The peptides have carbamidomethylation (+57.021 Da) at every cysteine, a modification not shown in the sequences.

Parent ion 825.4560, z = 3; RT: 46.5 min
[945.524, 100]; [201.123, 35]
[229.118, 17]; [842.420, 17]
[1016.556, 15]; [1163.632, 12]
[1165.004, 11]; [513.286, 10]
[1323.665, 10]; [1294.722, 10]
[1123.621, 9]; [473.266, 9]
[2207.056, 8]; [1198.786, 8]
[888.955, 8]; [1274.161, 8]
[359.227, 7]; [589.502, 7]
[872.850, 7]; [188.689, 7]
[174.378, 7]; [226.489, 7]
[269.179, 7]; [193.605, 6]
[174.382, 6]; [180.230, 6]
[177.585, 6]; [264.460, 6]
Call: VETGVLKPGMVVTFAPTGLTTEVK
Confidence: about even
Lower-ranked matches: none found
Interpreted peaks:
201.123,a2
229.118,b2
473.266,y9^2
945.524,y9
1016.556,y10
1123.621,y22^2
1163.632,y11

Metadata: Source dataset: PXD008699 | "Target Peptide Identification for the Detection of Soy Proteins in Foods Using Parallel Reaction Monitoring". The sample material stems from Glycine max. The sample: material: seed (soy ingredient); extract: Tris-HCl urea DTT PVPP buffer, tryptic digest. Protease: trypsin. The mass spectrometer used was Q Exactive, with HCD as the fragmentation method.